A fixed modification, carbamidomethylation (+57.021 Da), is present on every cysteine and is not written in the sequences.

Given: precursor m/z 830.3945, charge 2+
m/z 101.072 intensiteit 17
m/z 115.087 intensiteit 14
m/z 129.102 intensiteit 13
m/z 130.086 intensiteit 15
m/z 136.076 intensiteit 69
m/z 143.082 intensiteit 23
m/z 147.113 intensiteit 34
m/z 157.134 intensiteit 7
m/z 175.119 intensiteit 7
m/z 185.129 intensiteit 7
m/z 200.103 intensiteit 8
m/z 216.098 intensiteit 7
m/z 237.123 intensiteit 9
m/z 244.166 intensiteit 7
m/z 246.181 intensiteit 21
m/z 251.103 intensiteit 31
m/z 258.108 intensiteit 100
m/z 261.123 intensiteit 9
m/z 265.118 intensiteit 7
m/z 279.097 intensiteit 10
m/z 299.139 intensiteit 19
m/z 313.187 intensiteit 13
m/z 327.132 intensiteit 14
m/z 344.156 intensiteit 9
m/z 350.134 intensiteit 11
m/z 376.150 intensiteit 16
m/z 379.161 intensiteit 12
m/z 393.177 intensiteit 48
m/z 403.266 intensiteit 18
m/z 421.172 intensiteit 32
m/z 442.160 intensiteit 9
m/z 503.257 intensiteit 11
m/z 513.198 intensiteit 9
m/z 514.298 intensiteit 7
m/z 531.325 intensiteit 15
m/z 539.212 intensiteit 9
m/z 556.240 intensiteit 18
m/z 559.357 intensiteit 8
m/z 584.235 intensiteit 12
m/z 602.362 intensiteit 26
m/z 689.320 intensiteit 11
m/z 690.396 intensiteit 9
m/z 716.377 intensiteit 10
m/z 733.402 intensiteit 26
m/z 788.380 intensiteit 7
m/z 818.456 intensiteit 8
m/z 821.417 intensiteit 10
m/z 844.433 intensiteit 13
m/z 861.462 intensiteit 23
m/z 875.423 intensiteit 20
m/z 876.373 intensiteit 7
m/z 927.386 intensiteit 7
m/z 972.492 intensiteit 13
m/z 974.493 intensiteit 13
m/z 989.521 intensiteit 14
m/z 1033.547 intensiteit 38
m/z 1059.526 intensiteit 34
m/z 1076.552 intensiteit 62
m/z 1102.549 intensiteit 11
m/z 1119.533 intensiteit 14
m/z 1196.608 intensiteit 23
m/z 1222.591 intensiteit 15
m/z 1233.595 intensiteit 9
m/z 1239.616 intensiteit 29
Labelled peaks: y1 +K = 147.113; y2 +V = 246.181; y4 +Q(+0.98)R = 531.325; y5 +A = 602.362; y6 +M = 733.402; y7 +Q = 861.462; y8 +Q = 989.521; y9 +S = 1076.552; y10 +Y = 1239.616; b2 +AA = 143.082; b3 +D = 258.108; b4 +Y = 421.172; b5 +Y = 584.235; b8 +SQQ = 927.386; y1-H2O = 129.102; y1-NH3 = 130.086; y4-NH3 = 514.298; y6-NH3 = 716.377; y7-NH3 = 844.433; y8-NH3 = 972.492; y9-NH3 = 1059.526; y10-NH3 = 1222.591; a2 = 115.087; a4 = 393.177; a5 = 556.240; SQ internal = 216.098; YS internal = 251.103; DY internal = 279.097; YY-CO internal = 299.139; YY internal = 327.132; SQQ internal = 344.156; ADY internal = 350.134; YSQ internal = 379.161; DYY internal = 442.160; ADYY internal = 513.198; imm(Q) = 101.072; imm(Y) = 136.076
First choice: AADYYSQQMAQ(+0.98)RVK (85%); AADYYSQQMAQR(+0.98)VK (15%)
Elemental formula: C71H110N20O24S
Mass error: +1.3 ppm
Cleavages seen: 11 of 13
Order not shown by the fragments: Q11-R12

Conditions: Biological source: Homo sapiens. Experimental condition: material: saliva; clinical group: healthy; fraction: 7. Protease used: trypsin. Precursors were fragmented using HCD.